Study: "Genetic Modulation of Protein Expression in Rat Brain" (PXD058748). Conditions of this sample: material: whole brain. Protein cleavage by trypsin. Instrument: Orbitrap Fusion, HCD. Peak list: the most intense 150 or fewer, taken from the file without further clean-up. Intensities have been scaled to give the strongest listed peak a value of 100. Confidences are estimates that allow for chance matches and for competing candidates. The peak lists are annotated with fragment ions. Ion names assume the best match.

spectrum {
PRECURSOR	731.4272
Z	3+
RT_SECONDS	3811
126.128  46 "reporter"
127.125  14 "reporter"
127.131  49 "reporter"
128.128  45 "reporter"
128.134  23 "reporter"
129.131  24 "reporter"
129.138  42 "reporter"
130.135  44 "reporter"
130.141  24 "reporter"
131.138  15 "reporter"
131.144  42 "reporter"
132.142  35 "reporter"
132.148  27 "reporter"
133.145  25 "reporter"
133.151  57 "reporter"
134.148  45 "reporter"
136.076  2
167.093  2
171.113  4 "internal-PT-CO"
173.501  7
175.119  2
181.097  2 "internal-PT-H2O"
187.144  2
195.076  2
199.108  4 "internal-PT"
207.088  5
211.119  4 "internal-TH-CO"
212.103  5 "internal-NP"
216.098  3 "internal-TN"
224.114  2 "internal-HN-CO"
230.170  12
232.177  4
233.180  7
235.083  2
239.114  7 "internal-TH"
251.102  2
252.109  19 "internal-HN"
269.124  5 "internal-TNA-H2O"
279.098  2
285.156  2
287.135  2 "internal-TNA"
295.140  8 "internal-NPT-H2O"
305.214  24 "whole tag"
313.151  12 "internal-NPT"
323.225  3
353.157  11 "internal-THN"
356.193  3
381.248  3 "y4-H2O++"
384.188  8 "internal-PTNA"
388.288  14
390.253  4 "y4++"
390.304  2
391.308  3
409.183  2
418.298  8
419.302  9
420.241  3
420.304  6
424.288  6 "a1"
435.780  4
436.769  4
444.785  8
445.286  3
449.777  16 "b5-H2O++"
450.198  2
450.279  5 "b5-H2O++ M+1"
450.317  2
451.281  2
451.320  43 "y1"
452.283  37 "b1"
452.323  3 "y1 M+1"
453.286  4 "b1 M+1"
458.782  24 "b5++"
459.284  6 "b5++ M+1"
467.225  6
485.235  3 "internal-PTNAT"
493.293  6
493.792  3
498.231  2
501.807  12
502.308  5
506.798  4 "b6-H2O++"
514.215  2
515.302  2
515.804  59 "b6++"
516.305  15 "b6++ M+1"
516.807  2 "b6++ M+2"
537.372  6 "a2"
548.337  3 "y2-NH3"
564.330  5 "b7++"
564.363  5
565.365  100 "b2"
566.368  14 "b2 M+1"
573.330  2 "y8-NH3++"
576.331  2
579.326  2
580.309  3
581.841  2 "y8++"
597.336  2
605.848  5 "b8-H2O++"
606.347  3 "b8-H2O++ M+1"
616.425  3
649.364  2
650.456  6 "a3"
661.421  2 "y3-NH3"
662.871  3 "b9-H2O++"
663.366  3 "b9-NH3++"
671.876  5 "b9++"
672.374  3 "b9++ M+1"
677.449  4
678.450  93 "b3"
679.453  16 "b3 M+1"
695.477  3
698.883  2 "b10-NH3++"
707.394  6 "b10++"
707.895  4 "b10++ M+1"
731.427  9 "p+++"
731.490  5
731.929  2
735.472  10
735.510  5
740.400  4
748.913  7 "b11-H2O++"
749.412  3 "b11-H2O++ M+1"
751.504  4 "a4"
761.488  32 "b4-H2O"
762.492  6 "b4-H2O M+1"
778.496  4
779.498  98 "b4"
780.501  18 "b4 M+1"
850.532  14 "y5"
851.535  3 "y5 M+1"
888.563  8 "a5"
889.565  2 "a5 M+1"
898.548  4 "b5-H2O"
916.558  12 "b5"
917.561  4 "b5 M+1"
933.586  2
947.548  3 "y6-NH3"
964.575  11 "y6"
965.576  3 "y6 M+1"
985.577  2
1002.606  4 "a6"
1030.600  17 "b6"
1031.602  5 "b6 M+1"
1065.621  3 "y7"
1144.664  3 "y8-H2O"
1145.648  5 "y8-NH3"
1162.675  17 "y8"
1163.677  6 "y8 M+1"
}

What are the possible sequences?
[TMTpro]-FLITHNPTNATLNK[TMTpro] (0.99)

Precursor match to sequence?
The mass error is -0.6 ppm, as the calculated m/z is 731.4276.